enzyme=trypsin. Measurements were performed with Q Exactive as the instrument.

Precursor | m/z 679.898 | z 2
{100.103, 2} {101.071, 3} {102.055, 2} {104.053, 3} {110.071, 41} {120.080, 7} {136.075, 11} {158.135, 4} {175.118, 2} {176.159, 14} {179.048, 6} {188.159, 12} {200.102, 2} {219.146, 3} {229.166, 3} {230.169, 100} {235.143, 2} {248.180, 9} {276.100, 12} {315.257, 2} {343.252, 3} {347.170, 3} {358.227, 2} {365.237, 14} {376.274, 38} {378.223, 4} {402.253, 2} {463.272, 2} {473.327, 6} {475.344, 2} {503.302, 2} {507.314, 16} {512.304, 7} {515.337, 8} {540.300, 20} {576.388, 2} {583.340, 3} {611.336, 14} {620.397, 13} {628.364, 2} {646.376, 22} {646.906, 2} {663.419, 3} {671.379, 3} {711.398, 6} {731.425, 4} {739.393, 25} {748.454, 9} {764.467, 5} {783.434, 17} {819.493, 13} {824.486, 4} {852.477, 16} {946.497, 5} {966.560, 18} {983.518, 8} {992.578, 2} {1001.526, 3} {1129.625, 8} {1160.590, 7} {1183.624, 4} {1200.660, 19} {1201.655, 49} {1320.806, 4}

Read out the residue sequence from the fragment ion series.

Precursor: m/z 679.898; charge: 2+; neutral mass: 1357.781 Da.

y-ion ladder, read starting at the C-terminus, from H2O plus a proton (19.018):
y1 376.274: +357.256 = K(+229.16)
y2 507.314: +131.040 = M
y3 620.397: +113.083 = L/I
y4 748.454: +128.057 = Q
y5 819.493: +71.039 = A
y6 966.560: +147.067 = F
How far from the last y ion to MH+? 392.23 = Y with the terminal +229.16

The b series is read from the N-terminus and starts from a proton (1.007):
b2 540.300: +539.293 = tentatively F + Y, after taking off the terminal +229.16, order unknown
b3 611.336: +71.036 = A
b4 739.393: +128.057 = Q
b5 852.477: +113.084 = L/I
b6 983.518: +131.041 = M
MH+ - H2O - last b ion: 357.26 = K(+229.16)

The spectrum is assigned to (tmt)-YFAQLMK(tmt), calculated mass 1357.783 Da. The ladders do not distinguish L from I.

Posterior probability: 0.99
Assignments:
376.274  y1
507.314  y2
620.397  y3
748.454  y4
819.493  y5
966.560  y6
540.300  b2
611.336  b3
739.393  b4
852.477  b5
983.518  b6
731.425  y4-NH3
365.237  a1
512.304  a2
583.340  a3
711.398  a4
824.486  a5
671.379  precursor-NH3(2+)
347.170  internal-FAQ
101.071  imm Q
104.053  imm M
120.080  imm F
136.075  imm Y
230.169  tag ion